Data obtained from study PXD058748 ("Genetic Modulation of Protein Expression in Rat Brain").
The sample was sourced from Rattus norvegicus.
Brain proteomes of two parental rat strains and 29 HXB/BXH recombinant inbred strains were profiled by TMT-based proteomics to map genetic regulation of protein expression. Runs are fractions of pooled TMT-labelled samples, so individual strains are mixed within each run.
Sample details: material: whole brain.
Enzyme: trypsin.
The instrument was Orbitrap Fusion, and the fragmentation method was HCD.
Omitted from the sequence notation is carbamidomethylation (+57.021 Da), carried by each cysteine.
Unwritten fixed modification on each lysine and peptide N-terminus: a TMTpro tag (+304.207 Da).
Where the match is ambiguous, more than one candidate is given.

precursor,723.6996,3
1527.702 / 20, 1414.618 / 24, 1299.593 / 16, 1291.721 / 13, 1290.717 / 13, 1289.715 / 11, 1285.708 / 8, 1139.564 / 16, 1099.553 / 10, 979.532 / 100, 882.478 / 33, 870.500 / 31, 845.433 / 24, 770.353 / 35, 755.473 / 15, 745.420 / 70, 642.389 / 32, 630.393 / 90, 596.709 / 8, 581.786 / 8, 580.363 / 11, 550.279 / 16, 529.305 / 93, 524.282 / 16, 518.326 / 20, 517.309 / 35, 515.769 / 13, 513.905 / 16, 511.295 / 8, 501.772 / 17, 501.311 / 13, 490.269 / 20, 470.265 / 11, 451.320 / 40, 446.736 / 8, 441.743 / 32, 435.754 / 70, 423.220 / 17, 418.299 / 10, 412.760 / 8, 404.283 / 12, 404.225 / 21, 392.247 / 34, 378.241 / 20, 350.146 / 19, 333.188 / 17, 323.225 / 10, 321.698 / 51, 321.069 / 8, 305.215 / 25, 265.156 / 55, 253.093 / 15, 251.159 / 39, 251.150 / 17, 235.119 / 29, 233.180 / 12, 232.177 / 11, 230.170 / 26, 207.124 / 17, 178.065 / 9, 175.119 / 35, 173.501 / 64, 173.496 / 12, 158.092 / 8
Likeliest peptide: SHLLDCCPHDILAGTR (confident, 99%)
Mods: only the fixed ones
Calculated mass: 2168.0791 Da
Precursor mass error: -1.0 ppm
Explained intensity: 70%
Bond coverage: 14 of 15
Source protein: LUC7-like (Luc7l1, G3V9R0)
Residues: 38-53
Taxon: Rattus norvegicus
Measured neutral mass: 2168.077 Da
Residues the ladder does not order: G14-T15
Peak labels: y1-17 (158.092); y1 (175.119); int PH-28 (207.124); int PH (235.119); int HL (251.150); int HD (253.093); b2(2+) (265.156); tag ion (305.215); int CC (321.069); b3(2+) (321.698); y3 (333.188); int PHD (350.146); b4(2+) (378.241); b1 (392.247); y4 (404.225); b5(2+) (435.754); y8(2+) (441.743); y9(2+) (490.269); a2 (501.311); b2-18 (511.295); b6(2+) (515.769); y5 (517.309); b2 (529.305); y6 (630.393); b3 (642.389); y7 (745.420); b4 (755.473); b10(2+) (770.353); b5 (870.500); y8 (882.478); y9 (979.532); y10 (1139.564); y11 (1299.593); y12 (1414.618); y13 (1527.702)